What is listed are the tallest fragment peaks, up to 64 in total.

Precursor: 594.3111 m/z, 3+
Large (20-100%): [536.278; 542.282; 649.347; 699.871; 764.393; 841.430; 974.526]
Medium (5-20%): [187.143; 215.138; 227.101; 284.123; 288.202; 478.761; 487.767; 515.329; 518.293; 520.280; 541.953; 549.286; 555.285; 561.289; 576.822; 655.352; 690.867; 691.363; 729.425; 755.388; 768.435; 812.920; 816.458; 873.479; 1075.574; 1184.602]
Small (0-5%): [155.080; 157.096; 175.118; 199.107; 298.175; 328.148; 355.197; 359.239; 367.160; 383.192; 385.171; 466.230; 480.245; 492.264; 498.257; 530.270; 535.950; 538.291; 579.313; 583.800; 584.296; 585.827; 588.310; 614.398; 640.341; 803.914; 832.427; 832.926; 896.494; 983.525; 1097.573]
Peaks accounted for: [(542.282, "y14^3"), (699.871, "y12^2"), (649.347, "y11^2"), (764.393, "y13^2"), (841.430, "y15^2"), (561.289, "y15^3"), (655.352, "y5"), (812.920, "y14^2"), (1184.602, "y10"), (549.286, "y9^2"), (755.388, "y13-18^2"), (227.101, "int PQ[Deamidated]"), (518.293, "y4"), (288.202, "y2"), (187.143, "int TI-28"), (768.435, "y6"), (215.138, "int TI"), (691.363, "y12-17^2"), (284.123, "int GPQ[Deamidated]"), (690.867, "y12-18^2"), (155.080, "int GP"), (588.310, "precursor-18^3"), (584.296, "y10-17^2"), (832.926, "y15-18^2 isotope"), (983.525, "y8"), (583.800, "y10-18^2"), (199.107, "int PQ[Deamidated]-28"), (492.264, "y8^2"), (579.313, "b6-18"), (466.230, "b5-18"), (896.494, "y7"), (157.096, "b2"), (175.118, "y1"), (385.171, "int GPQ[Deamidated]T"), (355.197, "a4"), (832.427, "y15-18^2"), (383.192, "b4"), (328.148, "int PQ[Deamidated]T"), (640.341, "y11-18^2"), (803.914, "b15^2"), (1097.573, "y9")]
Candidates:
  VGPQ[Deamidated]TISNSQLHTELR - 99%
Chemical formula: C75H125N23O27
Share of listed intensity explained: 69%
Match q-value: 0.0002
Protein match: Foldase protein PrsA (prsA, A0A0D8FUV8)
Location: 29-44
Precursor neutral mass: 1779.911 Da

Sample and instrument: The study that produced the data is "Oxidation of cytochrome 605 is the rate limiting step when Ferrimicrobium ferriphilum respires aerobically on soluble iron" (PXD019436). The specimen is from Ferrimicrobium acidiphilum DSM 19497. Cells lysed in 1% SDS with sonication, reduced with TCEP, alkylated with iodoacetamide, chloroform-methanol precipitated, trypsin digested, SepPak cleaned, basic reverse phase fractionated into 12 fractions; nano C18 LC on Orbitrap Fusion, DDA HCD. The sample: strain: DSM 19497; material: cells. Digestion protease: trypsin. Acquired on Orbitrap Fusion with HCD.